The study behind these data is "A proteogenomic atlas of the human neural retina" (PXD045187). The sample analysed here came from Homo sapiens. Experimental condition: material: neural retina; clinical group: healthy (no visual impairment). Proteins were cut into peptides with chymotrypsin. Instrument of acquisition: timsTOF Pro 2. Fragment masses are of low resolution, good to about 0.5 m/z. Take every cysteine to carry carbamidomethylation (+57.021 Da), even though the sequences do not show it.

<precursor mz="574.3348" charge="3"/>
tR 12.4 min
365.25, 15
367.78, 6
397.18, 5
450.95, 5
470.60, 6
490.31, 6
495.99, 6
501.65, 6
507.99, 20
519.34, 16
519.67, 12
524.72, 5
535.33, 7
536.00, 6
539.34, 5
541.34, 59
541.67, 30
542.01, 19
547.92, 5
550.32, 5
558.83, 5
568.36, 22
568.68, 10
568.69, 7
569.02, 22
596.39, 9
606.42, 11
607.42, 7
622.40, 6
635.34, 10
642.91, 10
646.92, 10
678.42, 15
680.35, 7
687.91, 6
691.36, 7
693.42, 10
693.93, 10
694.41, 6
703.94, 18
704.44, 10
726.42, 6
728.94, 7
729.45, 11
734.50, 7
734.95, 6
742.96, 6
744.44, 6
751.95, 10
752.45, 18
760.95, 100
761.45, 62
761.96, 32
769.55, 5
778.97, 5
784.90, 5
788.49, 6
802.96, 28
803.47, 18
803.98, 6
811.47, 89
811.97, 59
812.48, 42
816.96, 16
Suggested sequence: VTNNTEKTVKKIKAF (confidence 99%)
Modified residues: none; Chemical formula: C77H133N21O23; Error: -3.3 ppm; Matched intensity: 33%; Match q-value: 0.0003; Species: Homo sapiens; Termini: one end was not made by the enzyme
Annotation: 365.25 y3, 541.34 y14(3+), 568.36 p-18(3+), 596.39 y10(2+), 606.42 y5, 646.92 y11(2+), 703.94 y12(2+), 734.50 y6, 760.95 y13(2+), 811.47 y14(2+)